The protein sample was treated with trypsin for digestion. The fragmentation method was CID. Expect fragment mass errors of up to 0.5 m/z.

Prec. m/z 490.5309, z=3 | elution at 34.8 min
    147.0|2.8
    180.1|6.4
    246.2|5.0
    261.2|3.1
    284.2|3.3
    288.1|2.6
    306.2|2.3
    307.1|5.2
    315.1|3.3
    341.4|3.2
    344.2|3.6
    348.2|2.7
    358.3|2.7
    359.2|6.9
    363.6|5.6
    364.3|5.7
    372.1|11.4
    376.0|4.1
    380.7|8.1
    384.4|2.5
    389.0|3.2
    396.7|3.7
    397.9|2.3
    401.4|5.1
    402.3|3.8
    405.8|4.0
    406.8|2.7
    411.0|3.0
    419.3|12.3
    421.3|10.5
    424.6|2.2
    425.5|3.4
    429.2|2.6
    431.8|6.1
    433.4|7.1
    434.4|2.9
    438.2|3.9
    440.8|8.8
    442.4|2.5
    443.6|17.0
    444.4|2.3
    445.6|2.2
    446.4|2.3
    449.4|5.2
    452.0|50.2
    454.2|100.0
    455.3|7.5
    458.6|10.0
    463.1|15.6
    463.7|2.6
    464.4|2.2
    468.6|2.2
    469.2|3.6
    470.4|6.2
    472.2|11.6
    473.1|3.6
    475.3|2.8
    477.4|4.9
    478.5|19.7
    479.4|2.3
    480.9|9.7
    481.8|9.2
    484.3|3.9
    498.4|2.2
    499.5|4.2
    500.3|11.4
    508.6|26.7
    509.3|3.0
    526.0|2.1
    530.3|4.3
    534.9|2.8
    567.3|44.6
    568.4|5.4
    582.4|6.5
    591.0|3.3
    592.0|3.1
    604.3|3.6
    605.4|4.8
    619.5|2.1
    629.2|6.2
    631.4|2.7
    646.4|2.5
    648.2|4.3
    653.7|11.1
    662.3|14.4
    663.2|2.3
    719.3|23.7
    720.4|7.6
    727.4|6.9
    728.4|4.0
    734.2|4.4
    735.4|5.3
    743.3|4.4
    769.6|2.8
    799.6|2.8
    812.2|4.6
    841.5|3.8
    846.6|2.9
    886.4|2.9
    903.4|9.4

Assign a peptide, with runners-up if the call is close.
MHC[Carbamidomethyl]AENC[Carbamidomethyl]IFC[Carbamidomethyl]K (0.99)

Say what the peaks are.
y1 at 147.0 | y2 at 307.1 | y3 at 454.2 | y4 at 567.3 | y5 at 727.4 | y6 at 841.5 | y6^2 at 421.3 | b3 at 429.2 | b4 at 500.3 | b5 at 629.2 | b6 at 743.3 | b6^2 at 372.1 | b7 at 903.4 | b7^2 at 452.0 | b8^2 at 508.6 | b10^2 at 662.3 | a4 at 472.2 | b7-18^2 or b7-17^2 at 443.6 | b10-18^2 or b10-17^2 at 653.7 | y3 iso1 at 455.3 | y4 iso1 at 568.4 | y5 iso1 at 728.4

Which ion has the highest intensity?
The signal at m/z 454.2 is annotated y3: the last 3 residues (FCK), charge 1+.

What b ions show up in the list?
b3, b4, b5, b6, b7, b8 and b10.